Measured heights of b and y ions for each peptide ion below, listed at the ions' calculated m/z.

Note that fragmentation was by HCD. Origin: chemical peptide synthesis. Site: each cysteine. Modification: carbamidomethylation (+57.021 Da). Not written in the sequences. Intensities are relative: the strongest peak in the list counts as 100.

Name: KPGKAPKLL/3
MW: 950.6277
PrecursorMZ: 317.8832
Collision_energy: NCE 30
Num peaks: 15
132.102 27 y1
226.155 100 b2
235.670 18 y4++
245.186 17 y2
283.176 42 b3
290.184 18 b6++
373.281 12 y3
411.271 16 b4
412.274 21 y8++
470.334 45 y4
482.309 8 b5
541.371 9 y5
579.361 13 b6
669.466 7 y6
726.487 12 y7

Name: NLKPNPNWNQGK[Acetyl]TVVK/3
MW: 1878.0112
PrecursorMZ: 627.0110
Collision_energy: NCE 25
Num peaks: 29
147.113 20 y1
228.134 30 b2
246.181 13 y2
332.692 4 b6++
345.250 6 y3
356.229 9 b3
389.714 20 b7++
401.245 9 y7++
446.297 13 y4
458.267 16 y8++
482.754 28 b8++
539.775 13 b9++
551.306 27 y9++
567.325 34 b5
603.804 26 b10++
632.315 2 b11++
656.854 27 y11++
673.424 100 y6
762.402 26 y13++
778.421 67 b7
801.483 50 y7
817.426 4 b14++
826.449 50 y14++
866.960 10 b15++
882.991 2 y15++
915.526 64 y8
964.500 15 b8
1078.543 8 b9
1101.605 20 y9

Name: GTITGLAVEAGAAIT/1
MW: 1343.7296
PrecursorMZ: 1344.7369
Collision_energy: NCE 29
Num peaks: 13
272.160 12 b3
373.208 12 b4
430.230 21 b5
543.314 31 b6
614.351 94 b7
632.325 19 y7
713.419 75 b8
842.462 55 b9
913.499 60 b10
970.520 49 b11
1041.557 100 b12
1112.595 100 b13
1225.679 31 b14

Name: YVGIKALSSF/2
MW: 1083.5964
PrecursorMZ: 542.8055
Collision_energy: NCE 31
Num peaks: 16
166.086 52 y1
253.118 32 y2
263.139 50 b2
320.160 16 b3
340.150 4 y3
433.245 3 b4
453.234 1 y4
524.271 3 y5
632.377 4 b6
652.366 21 y6
745.461 8 b7
765.451 5 y7
822.472 100 y8
832.493 8 b8
919.525 7 b9
921.540 10 y9

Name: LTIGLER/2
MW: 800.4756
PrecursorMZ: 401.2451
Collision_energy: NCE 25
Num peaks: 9
175.119 5 y1
215.139 29 b2
294.179 10 y5++
304.162 2 y2
344.703 2 y6++
417.246 5 y3
474.267 66 y4
587.351 100 y5
688.399 37 y6

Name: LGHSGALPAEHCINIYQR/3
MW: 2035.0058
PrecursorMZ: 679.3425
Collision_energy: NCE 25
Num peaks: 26
175.119 13 y1
290.166 5 y4++
308.172 51 b3
395.204 26 b4
466.241 13 y3
523.262 5 b6
535.773 13 b11++
552.274 38 y8++
579.325 3 y4
615.788 16 b12++
616.796 5 y9++
636.346 25 b7
652.314 5 y10++
672.330 11 b13++
693.368 25 y5
700.841 69 y11++
729.351 11 b14++
757.383 20 y12++
785.893 5 b15++
806.452 30 y6
821.412 66 y14++
864.928 100 y15++
933.479 18 b10
966.483 41 y7
1103.542 13 y8
1400.674 10 y11

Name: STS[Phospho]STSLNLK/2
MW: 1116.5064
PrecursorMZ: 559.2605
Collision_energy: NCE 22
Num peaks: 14
147.113 13 y1
189.087 64 b2
260.197 15 y2
356.085 13 b3
374.240 16 y3
465.221 16 y8++
487.324 11 y4
515.744 17 y9++
544.165 3 b5
574.356 34 y5
675.404 34 y6
762.436 29 y7
929.434 100 y8
971.408 4 b9

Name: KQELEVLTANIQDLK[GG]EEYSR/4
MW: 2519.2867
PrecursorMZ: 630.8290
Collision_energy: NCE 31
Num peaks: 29
175.119 6 y1
257.161 4 b2
262.151 9 y2
314.669 5 b5++
364.203 5 b6++
386.203 5 b3
425.214 17 y3
463.222 11 y6++
471.269 13 b8++
499.287 12 b4
519.764 11 y7++
554.257 20 y4
577.278 6 y8++
628.330 60 b5
641.307 14 y9++
683.299 48 y5
697.849 19 y10++
727.398 100 b6
754.871 33 y11++
790.389 21 y12++
840.483 25 b7
840.913 44 y13++
897.455 11 y14++
925.437 22 y6
941.530 8 b8
1038.521 11 y7
1126.610 5 b10
1153.548 20 y8
1281.607 18 y9

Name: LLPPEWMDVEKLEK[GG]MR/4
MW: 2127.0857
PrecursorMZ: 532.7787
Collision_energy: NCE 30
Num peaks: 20
175.119 7 y1
227.175 25 b2
421.281 3 b4
459.763 11 y6++
524.284 20 y7++
548.297 6 y3
550.324 5 b5
573.819 24 y8++
602.296 17 y13+++
631.332 75 y9++
634.646 100 y14+++
677.340 20 y4
696.852 23 y10++
736.403 20 b6
789.892 14 y11++
790.424 32 y5
854.413 5 y12++
902.940 11 y13++
918.519 5 y6
1047.562 4 y7